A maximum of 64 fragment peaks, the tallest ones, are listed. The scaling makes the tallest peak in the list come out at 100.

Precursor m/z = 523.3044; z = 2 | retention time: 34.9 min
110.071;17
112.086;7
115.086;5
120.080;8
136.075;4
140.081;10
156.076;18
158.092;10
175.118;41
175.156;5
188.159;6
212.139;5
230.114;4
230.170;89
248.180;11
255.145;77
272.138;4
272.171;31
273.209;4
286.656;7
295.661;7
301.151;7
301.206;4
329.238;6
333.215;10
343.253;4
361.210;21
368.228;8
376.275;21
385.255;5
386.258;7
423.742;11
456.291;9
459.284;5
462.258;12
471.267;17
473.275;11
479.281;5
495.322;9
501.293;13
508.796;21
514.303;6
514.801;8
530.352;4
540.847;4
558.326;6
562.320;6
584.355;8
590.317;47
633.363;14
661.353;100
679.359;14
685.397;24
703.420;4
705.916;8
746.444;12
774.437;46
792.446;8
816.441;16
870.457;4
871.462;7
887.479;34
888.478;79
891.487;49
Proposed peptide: (tmt)-MTQALPR, very high, 99%
Elemental formula: C42[13C]4H81N12[15N]O12S
Calculated monoisotopic mass: 1044.5953 Da
Precursor mass error: -1.0 ppm
Cleavages seen: 6 of 6
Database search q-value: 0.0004
Order not fixed by the main ion series: none
Assigned peaks: 112.086 = immonium R-NH3, 158.092 = y1-NH3, 175.118 = y1, 230.114 = int TQ, 230.170 = intact tag, 255.145 = y2-NH3, 272.171 = y2, 301.151 = int TQA, 333.215 = a1, 361.210 = b1, 368.228 = y3-NH3, 385.255 = y3, 456.291 = y4, 462.258 = b2, 514.303 = p-H2O++, 562.320 = a3, 584.355 = y5, 590.317 = b3, 633.363 = a4, 661.353 = b4, 685.397 = y6, 746.444 = a5, 774.437 = b5

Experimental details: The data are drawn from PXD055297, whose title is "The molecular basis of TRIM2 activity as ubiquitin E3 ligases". Organisms in this study: Homo sapiens and Mus musculus. Sample details: method: TMT isobaric labelling, high pH reversed-phase fractionation, nanoLC-MS/MS DDA; fraction: fraction 11. The proteins had been digested by trypsin. The peptide ions were fragmented by HCD.